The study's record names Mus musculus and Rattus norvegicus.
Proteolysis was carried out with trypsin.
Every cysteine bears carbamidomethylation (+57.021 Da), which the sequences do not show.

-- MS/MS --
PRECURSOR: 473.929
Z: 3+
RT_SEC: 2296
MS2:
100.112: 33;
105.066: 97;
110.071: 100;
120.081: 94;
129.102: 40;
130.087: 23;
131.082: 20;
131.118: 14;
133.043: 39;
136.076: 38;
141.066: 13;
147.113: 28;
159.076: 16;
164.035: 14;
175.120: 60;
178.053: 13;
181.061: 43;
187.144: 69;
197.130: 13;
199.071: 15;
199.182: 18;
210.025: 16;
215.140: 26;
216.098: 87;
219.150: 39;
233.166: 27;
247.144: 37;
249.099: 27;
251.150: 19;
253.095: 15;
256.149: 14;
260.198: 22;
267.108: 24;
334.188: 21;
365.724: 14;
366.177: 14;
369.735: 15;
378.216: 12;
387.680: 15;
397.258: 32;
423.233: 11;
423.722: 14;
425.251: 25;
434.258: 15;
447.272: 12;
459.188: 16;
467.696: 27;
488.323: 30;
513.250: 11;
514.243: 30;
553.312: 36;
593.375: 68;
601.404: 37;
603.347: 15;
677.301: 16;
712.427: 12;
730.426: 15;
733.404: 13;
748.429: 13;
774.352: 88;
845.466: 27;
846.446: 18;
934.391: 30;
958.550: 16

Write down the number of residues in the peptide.
12 amino acid residues.

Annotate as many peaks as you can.
110.071 (H immonium), 120.081 (F immonium), 129.102 (y(1)-H2O), 130.087 (y(1)-NH3), 147.113 (y(1)), 199.071 (b(2)-NH3), 216.098 (b(2)), 260.198 (y(2)), 334.188 (int HPV), 365.724 (y(6)++), 366.177 (int IDH), 397.258 (y(3)), 423.233 (y(7)++), 447.272 (int PVHL), 513.250 (int FIDH), 553.312 (y(9)++), 593.375 (y(5)), 730.426 (y(6)), 845.466 (y(7)), 958.550 (y(8))

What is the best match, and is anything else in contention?
SQVFIDHPVHLK, almost certain, 99%

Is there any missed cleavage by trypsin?
None.

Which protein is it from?
Teneurin-4 (Tenm4, Q3UHK6, Mus musculus), residues 456 to 467; it is shared, with other genes numbering 2.

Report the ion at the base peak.
Identity of m/z 110.071: H immonium - the immonium ion of histidine.